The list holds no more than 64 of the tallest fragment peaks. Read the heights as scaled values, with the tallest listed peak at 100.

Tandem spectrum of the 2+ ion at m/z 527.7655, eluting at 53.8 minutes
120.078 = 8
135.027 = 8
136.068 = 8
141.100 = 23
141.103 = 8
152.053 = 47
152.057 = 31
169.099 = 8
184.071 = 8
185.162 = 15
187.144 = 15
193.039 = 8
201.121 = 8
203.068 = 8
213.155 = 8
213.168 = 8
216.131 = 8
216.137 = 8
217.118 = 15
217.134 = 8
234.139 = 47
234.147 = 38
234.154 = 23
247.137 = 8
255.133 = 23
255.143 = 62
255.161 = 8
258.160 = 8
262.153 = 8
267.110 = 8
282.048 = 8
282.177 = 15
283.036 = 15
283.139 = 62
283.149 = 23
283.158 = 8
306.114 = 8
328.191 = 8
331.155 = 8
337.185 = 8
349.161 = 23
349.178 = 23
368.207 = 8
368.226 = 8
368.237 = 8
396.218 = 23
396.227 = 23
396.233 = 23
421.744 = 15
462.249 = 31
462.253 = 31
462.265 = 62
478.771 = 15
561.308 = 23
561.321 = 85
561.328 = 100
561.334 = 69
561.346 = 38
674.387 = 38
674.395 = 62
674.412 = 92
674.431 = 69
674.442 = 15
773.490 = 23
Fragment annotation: 184.071 -> b_3-98 | 216.137 -> y_2-18 | 217.118 -> y_2-17 | 234.147 -> y_2 | 282.048 -> b_3 | 283.139 -> b_4-98 | 328.191 -> int. VID | 331.155 -> y_3-18 | 349.178 -> y_3 | 396.227 -> b_5-98 | 462.253 -> y_4 | 478.771 -> prec-98^2 | 561.321 -> y_5 | 674.412 -> y_6 | 773.490 -> y_7
Proposed peptide: GGS[Phospho]VIVIDSK - 99%
Modifications: phosphorylation on S3
Elemental formula: C42H76N11O18P
Monoisotopic mass: 1053.5107 Da
Bonds covered: 6 of 9
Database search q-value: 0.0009
Protein's organism: Chlamydomonas reinhardtii
Order taken from the database: G1-S3, S9-K10

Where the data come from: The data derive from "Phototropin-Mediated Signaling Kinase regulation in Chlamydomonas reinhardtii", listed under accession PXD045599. The origin of the sample is Chlamydomonas reinhardtii. Proteins were subjected to digestion with trypsin. Recorded on TripleTOF 5600.